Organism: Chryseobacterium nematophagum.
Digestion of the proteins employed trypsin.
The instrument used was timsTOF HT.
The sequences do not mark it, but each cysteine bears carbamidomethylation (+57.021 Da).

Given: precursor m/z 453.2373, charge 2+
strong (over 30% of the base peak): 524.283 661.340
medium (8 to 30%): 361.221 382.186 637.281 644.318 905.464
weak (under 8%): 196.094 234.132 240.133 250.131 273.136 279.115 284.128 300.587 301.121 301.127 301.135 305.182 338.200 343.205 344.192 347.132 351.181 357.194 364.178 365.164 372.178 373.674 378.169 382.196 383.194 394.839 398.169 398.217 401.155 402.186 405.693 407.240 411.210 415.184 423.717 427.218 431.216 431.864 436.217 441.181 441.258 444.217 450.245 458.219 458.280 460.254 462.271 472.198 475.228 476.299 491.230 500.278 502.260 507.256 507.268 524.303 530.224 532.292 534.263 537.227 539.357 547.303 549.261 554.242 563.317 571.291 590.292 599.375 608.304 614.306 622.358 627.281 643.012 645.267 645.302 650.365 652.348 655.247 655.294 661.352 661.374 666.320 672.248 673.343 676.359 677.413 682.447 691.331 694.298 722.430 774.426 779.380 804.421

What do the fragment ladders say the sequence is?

The 2+ precursor ion, m/z 453.2373, has neutral mass 904.460 Da.

y ladder from the C-terminus, baseline water + proton = 19.018:
y(n) 361.221: +342.203 = a gap that this step does not resolve
y(n) 524.283: +163.062 = Y
y(n) 661.340: +137.057 = H
y(n) 774.426: +113.086 = L/I
MH+ minus the last y ion: 131.04 = M

Reading from the N-terminal end, the b series starts at a proton (1.007):
b(n) 382.186: +381.179 = a gap that this step does not resolve
b(n) 644.318: +262.132 = a gap consistent with V + Y
MH+ less water exceeds the last b ion by 243.14, corresponding to a gap consistent with D + K, or R + S

Between the cleavages of b 644.318 and y 361.221, by the precursor mass: 99.06 = V

These singly charged ions give only part of the sequence: MLHYV<gap 243.14>. Any L could be I.

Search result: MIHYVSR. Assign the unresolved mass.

243.14 = SR (calculated 243.133)
The whole peptide comes to 904.459 Da, against 904.460 measured.

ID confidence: 98%
Matched peaks:
- 343.205: y3-H2O
- 344.192: y3-NH3
- 361.221: y3
- 364.178: b3-H2O
- 382.186: b3
- 507.256: y4-NH3
- 524.283: y4
- 644.318: b5
- 661.340: y5
- 774.426: y6
- 905.464: precursor